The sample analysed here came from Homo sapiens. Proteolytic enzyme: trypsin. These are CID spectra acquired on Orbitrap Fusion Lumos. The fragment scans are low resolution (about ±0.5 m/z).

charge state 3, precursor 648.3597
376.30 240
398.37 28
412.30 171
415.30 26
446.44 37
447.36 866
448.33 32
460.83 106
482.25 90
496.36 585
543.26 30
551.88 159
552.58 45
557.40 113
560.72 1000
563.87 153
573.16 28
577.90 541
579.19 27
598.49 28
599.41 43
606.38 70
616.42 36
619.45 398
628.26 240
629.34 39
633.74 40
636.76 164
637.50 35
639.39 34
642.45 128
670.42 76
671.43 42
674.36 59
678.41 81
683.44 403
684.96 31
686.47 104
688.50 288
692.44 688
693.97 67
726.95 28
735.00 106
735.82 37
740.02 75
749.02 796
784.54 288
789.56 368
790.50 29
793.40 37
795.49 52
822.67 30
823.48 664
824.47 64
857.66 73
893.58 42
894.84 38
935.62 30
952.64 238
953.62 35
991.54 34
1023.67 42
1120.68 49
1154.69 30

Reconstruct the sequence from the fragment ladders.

The precursor, m/z 648.3597 with charge state 3+, has neutral mass 1942.057 Da.

y ions read from the C-terminal end; the starting point is water plus a proton (19.018):
y1 376.30: +357.28 = K(+229.16)
y2 447.36: +71.06 = A
y4 688.50: +241.14 = a gap (could be L/I + Q, in either order)
y5 789.56: +101.06 = T
y6 952.64: +163.08 = Y
y7 1023.67: +71.03 = A
y8 1120.68: +97.01 = P
The whole peptide (MH+) lies 822.38 above the last y ion, matching an open gap

Here is the b series, read from the N-terminus and starting from a proton (1.007):
b ion 557.40: +556.39 = an open gap
b ion 686.47: +129.07 = E
b ion 823.48: +137.01 = H
b ion 991.54: +168.06 = a gap (could be A + P, in either order)
b ion 1154.69: +163.15 = Y

Partial sequence: [gap 556.39]EHPAYT[gap 241.14]AK[TMT6plex].

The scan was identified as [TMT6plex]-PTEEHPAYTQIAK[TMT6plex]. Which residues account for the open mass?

[TMT6plex]-PTE weighs 556.306, for the gap of 556.39.
QI weighs 241.143, for the gap of 241.14.
The whole peptide comes to 1942.057 Da, against 1942.057 measured.

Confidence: high
Assignments: {"376.30": "y1", "412.30": "b5++", "447.36": "y2", "448.33": "y2 isotope", "460.83": "b6++", "496.36": "b7++", "551.88": "y8-H2O++", "557.40": "b3", "560.72": "y8++", "577.90": "b8++", "619.45": "b9-H2O++", "628.26": "b9++", "642.45": "precursor-H2O+++", "683.44": "b10-H2O++", "686.47": "b4", "688.50": "y4", "692.44": "b10++", "693.97": "y10++", "749.02": "b11++", "784.54": "b12++", "789.56": "y5", "790.50": "y5 isotope", "795.49": "a5", "823.48": "b5", "824.47": "b5 isotope", "935.62": "y6-NH3", "952.64": "y6", "953.62": "y6 isotope", "991.54": "b7", "1023.67": "y7", "1120.68": "y8", "1154.69": "b8"}